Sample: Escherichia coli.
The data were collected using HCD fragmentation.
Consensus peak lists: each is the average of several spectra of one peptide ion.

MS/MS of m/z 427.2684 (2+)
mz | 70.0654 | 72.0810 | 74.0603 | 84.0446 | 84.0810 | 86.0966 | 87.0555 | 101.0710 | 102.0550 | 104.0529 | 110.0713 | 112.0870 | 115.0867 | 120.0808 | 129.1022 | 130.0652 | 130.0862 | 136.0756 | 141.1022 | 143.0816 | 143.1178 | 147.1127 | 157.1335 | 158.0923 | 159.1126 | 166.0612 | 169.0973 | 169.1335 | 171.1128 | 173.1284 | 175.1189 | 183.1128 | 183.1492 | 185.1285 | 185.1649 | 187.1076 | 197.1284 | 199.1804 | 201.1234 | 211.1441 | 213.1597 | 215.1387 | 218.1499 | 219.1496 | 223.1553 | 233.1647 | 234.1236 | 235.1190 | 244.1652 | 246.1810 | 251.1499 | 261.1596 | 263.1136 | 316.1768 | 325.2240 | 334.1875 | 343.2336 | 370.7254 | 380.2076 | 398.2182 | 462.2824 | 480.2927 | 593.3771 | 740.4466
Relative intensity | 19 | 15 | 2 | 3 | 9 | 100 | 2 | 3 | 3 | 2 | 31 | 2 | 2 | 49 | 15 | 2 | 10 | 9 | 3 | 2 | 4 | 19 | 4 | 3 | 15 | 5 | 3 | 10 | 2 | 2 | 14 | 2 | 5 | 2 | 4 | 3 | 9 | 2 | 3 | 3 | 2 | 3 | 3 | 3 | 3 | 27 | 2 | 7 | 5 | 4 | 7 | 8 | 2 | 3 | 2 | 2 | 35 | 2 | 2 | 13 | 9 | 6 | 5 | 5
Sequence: LFIHPVK [99%]
Matched intensity: 75%
Bonds covered: 6 of 6
Stretches of unproven order: none
Annotation: 70.0654 immonium P; 72.0810 immonium V; 84.0810 immonium K-NH3; 86.0966 immonium L/I; 110.0713 immonium H; 120.0808 immonium F; 129.1022 y1-H2O; 130.0862 y1-NH3; 147.1127 y1; 169.1335 PV-CO internal; 197.1284 PV internal; 223.1553 IH-CO internal; 233.1647 a2; 235.1190 HP internal; 246.1810 y2; 251.1499 IH internal; 261.1596 b2; 325.2240 y3-H2O; 334.1875 HPV internal; 343.2336 y3; 370.7254 y6++; 398.2182 FIH internal; 462.2824 y4-H2O; 480.2927 y4; 593.3771 y5; 740.4466 y6